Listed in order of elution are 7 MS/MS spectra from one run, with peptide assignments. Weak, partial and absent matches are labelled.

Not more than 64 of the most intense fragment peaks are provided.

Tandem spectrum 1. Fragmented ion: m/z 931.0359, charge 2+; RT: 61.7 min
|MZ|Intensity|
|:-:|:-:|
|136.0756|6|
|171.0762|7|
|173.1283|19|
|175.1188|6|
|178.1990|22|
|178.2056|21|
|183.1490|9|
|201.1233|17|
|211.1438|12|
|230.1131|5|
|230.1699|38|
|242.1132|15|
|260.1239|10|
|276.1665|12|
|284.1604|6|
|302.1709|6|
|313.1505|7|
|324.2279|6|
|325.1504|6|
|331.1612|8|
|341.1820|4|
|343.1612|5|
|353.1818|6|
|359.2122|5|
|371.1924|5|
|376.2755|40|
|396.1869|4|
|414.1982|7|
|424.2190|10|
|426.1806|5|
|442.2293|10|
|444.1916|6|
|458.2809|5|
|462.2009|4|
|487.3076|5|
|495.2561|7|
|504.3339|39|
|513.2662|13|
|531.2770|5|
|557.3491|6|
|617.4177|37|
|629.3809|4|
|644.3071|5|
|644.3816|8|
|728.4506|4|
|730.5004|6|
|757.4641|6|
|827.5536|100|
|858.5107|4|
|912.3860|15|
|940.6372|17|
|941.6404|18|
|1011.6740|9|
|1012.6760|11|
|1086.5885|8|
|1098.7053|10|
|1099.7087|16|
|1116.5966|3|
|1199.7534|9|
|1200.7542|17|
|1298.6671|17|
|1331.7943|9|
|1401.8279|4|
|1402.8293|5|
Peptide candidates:
  TVTSAAMTSALPIIQK[+229.1629]	very strong
Formula: C79[13C]4H146N19[15N]O25S | Calculated monoisotopic mass: 1860.0593 Da | Error: -1.1 ppm | Matched intensity: 65% | Protein: Perilipin-2 (Plin2, P43883) | Species: Mus musculus
Assigned peaks:
  827.5536 y(5)
  376.2755 y(1)
  504.3339 y(2)
  230.1699 cleaved tag
  617.4177 y(3)
  173.1283 a(2)
  941.6404 y(6) isotope
  940.6372 y(6)
  201.1233 b(2)
  242.1132 internal TSA-H2O
  513.2662 b(6)-H2O
  211.1438 internal LP
  1012.6760 y(7) isotope
  1098.7053 y(8)
  260.1239 internal TSA
  442.2293 b(5)-H2O
  1011.6740 y(7)
  183.1490 internal LP-CO
  1199.7534 y(9)
  331.1612 internal TSAA
  324.2279 internal LPI
  730.5004 y(4)
  284.1604 b(3)-H2O
  302.1709 b(3)
  487.3076 y(2)-NH3
  230.1131 internal SAA
  1402.8293 y(11) isotope
  371.1924 b(4)-H2O
  644.3071 b(7)-H2O
  531.2770 b(6)
  1401.8279 y(11)

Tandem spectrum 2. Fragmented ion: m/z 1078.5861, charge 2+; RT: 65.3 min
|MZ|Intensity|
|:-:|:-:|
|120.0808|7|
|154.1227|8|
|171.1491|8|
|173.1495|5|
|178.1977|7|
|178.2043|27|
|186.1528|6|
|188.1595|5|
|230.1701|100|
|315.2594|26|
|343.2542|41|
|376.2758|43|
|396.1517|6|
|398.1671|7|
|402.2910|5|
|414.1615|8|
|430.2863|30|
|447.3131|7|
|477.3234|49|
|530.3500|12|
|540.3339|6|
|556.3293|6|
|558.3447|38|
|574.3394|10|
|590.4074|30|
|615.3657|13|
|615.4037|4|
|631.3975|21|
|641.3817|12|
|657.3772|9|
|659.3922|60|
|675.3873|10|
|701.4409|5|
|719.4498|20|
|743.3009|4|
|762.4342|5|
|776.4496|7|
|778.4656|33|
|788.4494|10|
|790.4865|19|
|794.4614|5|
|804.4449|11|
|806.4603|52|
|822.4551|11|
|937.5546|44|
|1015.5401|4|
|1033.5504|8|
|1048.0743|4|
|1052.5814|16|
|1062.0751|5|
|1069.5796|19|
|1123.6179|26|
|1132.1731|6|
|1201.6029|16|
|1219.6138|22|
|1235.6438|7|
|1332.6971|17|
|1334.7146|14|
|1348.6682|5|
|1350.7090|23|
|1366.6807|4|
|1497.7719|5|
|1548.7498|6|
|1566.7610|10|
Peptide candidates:
  [+229.1629]-LSQTFP[+15.9949]NADFAEITK[+229.1629]	moderate
Assigned peaks:
  230.1701 cleaved tag
  659.3922 b(4)
  806.4603 b(5)
  477.3234 y(2)
  937.5546 y(6)
  376.2758 y(1)
  343.2542 b(1)
  558.3447 b(3)
  778.4656 a(5)
  430.2863 b(2)
  590.4074 y(3)
  1123.6179 y(8)
  315.2594 a(1)
  1350.7090 y(10)
  1219.6138 b(9)
  631.3975 a(4)
  719.4498 y(4)
  790.4865 y(5)
  1069.5796 precursor-H2O²⁺
  1332.6971 y(10)-H2O
  1201.6029 b(9)-H2O
  1052.5814 y(7)
  530.3500 a(3)
  641.3817 b(4)-H2O
  788.4494 b(5)-H2O
  1566.7610 b(12)
  414.1615 internal P[+15.9949]NAD
  1033.5504 b(7)
  120.0808 F immonium
  1548.7498 b(12)-H2O
  540.3339 b(3)-H2O
  1497.7719 y(11)
  402.2910 a(2)
  701.4409 y(4)-H2O
  1348.6682 b(10)-H2O
  1366.6807 b(10)
  1015.5401 b(7)-H2O

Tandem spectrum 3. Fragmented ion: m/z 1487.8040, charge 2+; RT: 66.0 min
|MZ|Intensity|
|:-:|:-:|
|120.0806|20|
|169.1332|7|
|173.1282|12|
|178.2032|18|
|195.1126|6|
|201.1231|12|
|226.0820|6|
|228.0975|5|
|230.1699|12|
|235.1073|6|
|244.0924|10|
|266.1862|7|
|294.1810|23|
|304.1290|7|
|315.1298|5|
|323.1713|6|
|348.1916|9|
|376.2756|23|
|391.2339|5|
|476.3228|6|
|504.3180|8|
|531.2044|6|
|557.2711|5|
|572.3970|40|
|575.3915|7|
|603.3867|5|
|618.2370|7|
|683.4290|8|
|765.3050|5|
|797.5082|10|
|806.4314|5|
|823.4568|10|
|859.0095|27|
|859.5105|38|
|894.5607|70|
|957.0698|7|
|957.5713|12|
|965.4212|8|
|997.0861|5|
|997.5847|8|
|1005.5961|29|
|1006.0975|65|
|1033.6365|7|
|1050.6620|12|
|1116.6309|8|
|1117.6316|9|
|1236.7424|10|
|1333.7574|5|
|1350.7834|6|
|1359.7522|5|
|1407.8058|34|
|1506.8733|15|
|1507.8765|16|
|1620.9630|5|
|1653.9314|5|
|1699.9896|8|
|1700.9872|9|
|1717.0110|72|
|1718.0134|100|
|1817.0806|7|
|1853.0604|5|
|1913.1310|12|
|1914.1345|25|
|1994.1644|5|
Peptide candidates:
  SLFSSAENEPPVPLVGNWRPPQPVK[+229.1629]	very strong
Formula: C134[13C]4H213N34[15N]O38 | Calculated monoisotopic mass: 2973.5915 Da | Error: +0.6 ppm | Matched intensity: 85% | Protein: Carbonic anhydrase 3 (Ca3, P16015) | Species: Mus musculus
Assigned peaks:
  1718.0134 y(13) isotope
  1717.0110 y(13)
  894.5607 y(6)
  1006.0975 y(16)²⁺ isotope
  572.3970 y(3)
  859.5105 y(13)²⁺ isotope
  1407.8058 y(10)
  1005.5961 y(16)²⁺
  859.0095 y(13)²⁺
  1914.1345 y(15) isotope
  294.1810 internal PPV
  376.2756 y(1)
  120.0806 F immonium
  1507.8765 y(11) isotope
  1506.8733 y(11)
  173.1282 a(2)
  230.1699 cleaved tag
  1913.1310 y(15)
  201.1231 b(2)
  1050.6620 y(7)
  957.5713 y(15)²⁺ isotope
  1236.7424 y(8)
  797.5082 y(5)
  244.0924 internal EN
  1700.9872 y(13)-NH3 isotope
  348.1916 b(3)
  504.3180 internal PPVPL
  997.5847 y(16)-NH3²⁺ isotope
  965.4212 b(9)
  1699.9896 y(13)-NH3
  683.4290 y(4)-NH3
  1033.6365 y(7)-NH3
  957.0698 y(15)²⁺
  195.1126 internal PP
  226.0820 internal EN-H2O
  323.1713 internal PPQ
  1350.7834 y(9)
  235.1073 internal FS
  391.2339 internal PPVP
  603.3867 internal PPVPLV
  997.0861 y(16)-NH3²⁺
  315.1298 internal AEN
  1333.7574 y(9)-NH3

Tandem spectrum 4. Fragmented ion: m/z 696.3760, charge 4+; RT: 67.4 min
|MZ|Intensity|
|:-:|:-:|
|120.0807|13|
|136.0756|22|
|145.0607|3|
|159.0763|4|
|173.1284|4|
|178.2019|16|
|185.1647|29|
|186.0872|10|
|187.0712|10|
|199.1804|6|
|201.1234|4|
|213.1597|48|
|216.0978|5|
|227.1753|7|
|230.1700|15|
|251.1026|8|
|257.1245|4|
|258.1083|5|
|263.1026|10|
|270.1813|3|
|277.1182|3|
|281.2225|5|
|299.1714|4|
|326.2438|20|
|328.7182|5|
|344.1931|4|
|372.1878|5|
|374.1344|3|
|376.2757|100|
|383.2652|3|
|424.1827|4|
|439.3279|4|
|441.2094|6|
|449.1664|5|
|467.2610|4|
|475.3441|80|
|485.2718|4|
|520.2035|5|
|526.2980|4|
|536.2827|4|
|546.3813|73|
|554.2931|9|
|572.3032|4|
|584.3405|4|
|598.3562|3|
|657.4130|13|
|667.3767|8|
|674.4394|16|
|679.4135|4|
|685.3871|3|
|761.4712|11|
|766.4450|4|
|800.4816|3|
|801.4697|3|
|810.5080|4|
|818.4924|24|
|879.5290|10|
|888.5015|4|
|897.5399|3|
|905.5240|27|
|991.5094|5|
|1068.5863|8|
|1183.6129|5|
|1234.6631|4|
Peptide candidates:
  VLILGSGGLSIGQAGEFDYSGSQAVK[+229.1629]	very strong
Formula: C121[13C]4H201N30[15N]O40 | Calculated monoisotopic mass: 2781.4752 Da | Error: -0.1 ppm | Matched intensity: 84% | Protein: Carbamoyl-phosphate synthase [ammonia], mitochondrial (Cps1, Q8C196) | Species: Mus musculus
Assigned peaks:
  376.2757 y(1)
  475.3441 y(2)
  546.3813 y(3)
  213.1597 b(2)
  185.1647 a(2)
  905.5240 y(7)
  818.4924 y(6)
  136.0756 Y immonium
  326.2438 b(3)
  674.4394 y(4)
  230.1700 cleaved tag
  657.4130 y(4)-NH3
  120.0807 F immonium
  761.4712 y(5)
  187.0712 internal GE
  263.1026 internal FD
  186.0872 internal GQ
  879.5290 b(10)-H2O
  1068.5863 y(8)
  251.1026 internal YS
  227.1753 internal LI
  199.1804 internal LI-CO
  258.1083 internal AGE
  449.1664 internal GEFD
  1183.6129 y(9)
  216.0978 internal SQ
  439.3279 b(4)
  173.1284 internal LS-CO
  810.5080 b(9)
  679.4135 b(8)-H2O
  201.1234 internal LS
  299.1714 internal IGQ
  888.5015 y(7)-NH3
  159.0763 internal GE-CO
  257.1245 internal GQA
  897.5399 b(10)
  145.0607 internal GS
  801.4697 y(6)-NH3
  277.1182 internal EF
  800.4816 y(6)-H2O

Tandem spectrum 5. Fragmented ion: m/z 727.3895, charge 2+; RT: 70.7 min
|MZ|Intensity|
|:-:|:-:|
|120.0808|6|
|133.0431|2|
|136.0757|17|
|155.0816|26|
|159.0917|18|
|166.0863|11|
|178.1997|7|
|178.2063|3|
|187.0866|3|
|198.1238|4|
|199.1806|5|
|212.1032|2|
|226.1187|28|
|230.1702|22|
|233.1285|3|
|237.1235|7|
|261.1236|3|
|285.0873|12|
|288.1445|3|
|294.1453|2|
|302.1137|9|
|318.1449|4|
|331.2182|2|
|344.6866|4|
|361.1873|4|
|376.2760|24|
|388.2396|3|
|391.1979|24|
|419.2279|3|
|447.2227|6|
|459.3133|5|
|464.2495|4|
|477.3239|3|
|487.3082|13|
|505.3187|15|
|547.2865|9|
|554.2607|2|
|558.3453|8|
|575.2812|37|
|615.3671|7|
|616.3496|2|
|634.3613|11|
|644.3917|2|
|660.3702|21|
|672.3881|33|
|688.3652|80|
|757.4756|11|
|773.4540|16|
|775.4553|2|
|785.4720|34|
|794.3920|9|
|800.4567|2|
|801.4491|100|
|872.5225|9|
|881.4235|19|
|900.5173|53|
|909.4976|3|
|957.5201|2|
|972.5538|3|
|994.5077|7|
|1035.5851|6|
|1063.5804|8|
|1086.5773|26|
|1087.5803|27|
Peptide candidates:
  [+229.1629]-GC[+57.0215]QLLVYPGAF	very strong
Formula: C65[13C]4H105N14[15N]O17S | Calculated monoisotopic mass: 1452.7638 Da | Error: +0.4 ppm | Matched intensity: 59% | Protein: Omega-amidase NIT2 (Nit2, Q9JHW2) | Species: Mus musculus | Peptide ends: one end was not made by the enzyme
Assigned peaks:
  801.4491 b(5)
  688.3652 b(4)
  900.5173 b(6)
  575.2812 b(3)
  226.1187 internal PGA
  155.0816 internal PG
  391.1979 y(4)
  230.1702 cleaved tag
  660.3702 a(4)
  136.0757 Y immonium
  773.4540 a(5)
  166.0863 y(1)
  872.5225 a(6)
  547.2865 a(3)
  1063.5804 b(7)
  237.1235 y(2)
  120.0808 F immonium
  447.2227 b(2)
  1035.5851 a(7)
  318.1449 internal YPG
  419.2279 a(2)
  233.1285 internal YP-CO
  261.1236 internal YP
  554.2607 y(5)
  133.0431 C(cam) immonium
  294.1453 y(3)

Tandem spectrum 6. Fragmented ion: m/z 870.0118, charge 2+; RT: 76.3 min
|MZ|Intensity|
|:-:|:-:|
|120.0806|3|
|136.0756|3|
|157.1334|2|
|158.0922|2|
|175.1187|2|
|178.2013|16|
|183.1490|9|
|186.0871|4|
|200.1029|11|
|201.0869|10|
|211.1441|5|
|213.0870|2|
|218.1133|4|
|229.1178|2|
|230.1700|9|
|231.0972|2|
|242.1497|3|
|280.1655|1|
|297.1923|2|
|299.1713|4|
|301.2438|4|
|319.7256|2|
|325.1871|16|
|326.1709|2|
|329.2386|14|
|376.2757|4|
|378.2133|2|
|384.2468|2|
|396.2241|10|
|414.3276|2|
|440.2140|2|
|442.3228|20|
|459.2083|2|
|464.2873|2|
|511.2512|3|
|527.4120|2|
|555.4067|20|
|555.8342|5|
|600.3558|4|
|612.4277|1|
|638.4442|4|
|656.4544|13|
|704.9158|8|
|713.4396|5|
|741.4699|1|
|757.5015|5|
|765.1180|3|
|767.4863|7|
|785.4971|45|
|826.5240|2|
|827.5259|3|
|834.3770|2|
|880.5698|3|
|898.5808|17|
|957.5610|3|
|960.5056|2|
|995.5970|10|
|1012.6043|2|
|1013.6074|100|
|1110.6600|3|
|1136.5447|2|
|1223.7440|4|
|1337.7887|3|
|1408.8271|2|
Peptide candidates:
  [+229.1629]-VIITEIDPINALQA	very strong
Formula: C76[13C]4H136N17[15N]O24 | Calculated monoisotopic mass: 1738.0079 Da | Error: +0.6 ppm | Matched intensity: 81% | Peptide ends: one end was not made by the enzyme
Assigned peaks:
  1013.6074 b(7)
  785.4971 b(5)
  555.4067 b(3)
  442.3228 b(2)
  898.5808 b(6)
  325.1871 internal PIN
  329.2386 b(1)
  656.4544 b(4)
  200.1029 y(2)-H2O
  995.5970 b(7)-H2O
  201.0869 y(2)-NH3
  396.2241 internal PINA
  183.1490 internal PI-CO
  230.1700 cleaved tag
  767.4863 b(5)-H2O
  757.5015 a(5)
  211.1441 internal PI
  638.4442 b(4)-H2O
  301.2438 a(1)
  1223.7440 b(9)
  186.0871 internal NA
  218.1133 y(2)
  299.1713 internal INA
  1110.6600 b(8)
  242.1497 internal LQ
  880.5698 b(6)-H2O
  1337.7887 b(10)
  213.0870 internal DP
  158.0922 internal NA-CO
  229.1178 internal ID
  326.1709 internal IDP
  527.4120 a(3)
  440.2140 internal DPIN
  414.3276 a(2)
  231.0972 internal TE
  1408.8271 b(11)
  459.2083 internal TEID

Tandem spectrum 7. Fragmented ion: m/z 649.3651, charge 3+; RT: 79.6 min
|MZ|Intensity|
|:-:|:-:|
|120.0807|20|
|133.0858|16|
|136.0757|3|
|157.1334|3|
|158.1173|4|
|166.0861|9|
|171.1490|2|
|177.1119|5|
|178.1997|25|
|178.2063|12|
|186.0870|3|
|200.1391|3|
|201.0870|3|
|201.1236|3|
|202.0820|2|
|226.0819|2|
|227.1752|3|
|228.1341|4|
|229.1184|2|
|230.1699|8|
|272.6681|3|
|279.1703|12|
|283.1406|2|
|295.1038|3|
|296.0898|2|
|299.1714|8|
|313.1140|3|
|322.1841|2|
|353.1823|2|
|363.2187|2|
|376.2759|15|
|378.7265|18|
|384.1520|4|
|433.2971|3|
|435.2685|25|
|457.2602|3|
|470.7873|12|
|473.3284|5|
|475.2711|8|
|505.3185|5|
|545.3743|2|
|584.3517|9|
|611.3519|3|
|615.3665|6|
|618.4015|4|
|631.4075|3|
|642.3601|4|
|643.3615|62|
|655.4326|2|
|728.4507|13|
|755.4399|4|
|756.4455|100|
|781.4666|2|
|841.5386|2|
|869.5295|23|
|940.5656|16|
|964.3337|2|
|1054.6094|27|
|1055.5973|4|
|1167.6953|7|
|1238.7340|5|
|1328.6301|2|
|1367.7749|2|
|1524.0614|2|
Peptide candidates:
  [+229.1629]-GTSPALIANIAENSVLF	very strong
Formula: C85[13C]4H145N20[15N]O27 | Calculated monoisotopic mass: 1945.0723 Da | Error: +0.6 ppm | Matched intensity: 61% | Protein: Mitochondrial ornithine transporter 1 (Slc25a15, Q9WVD5) | Species: Mus musculus | Peptide ends: one end was not made by the enzyme
Assigned peaks:
  756.4455 b(6)
  643.3615 b(5)
  1054.6094 b(9)
  869.5295 b(7)
  120.0807 F immonium
  940.5656 b(8)
  728.4507 a(6)
  279.1703 y(2)
  166.0861 y(1)
  299.1714 internal IAN
  230.1699 cleaved tag
  475.2711 b(3)
  1167.6953 b(10)
  615.3665 a(5)
  1238.7340 b(11)
  228.1341 internal NI
  186.0870 internal AN
  227.1752 internal LI
  201.0870 internal AE
  457.2602 b(3)-H2O
  200.1391 internal NI-CO
  1367.7749 b(12)
  202.0820 internal NS
  841.5386 a(7)

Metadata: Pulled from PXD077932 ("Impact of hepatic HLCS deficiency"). Organism of origin: Mus musculus. The sample: run type: fraction series; material: liver; genotype: Hlcs floxed; time: 24 h fasted; tmt mix: eGFP-injected control and iCre-injected Hlcs liver knockout; fraction: 7. The peptides result from digestion with trypsin. MS instrument: Orbitrap Fusion Lumos | fragmentation: HCD.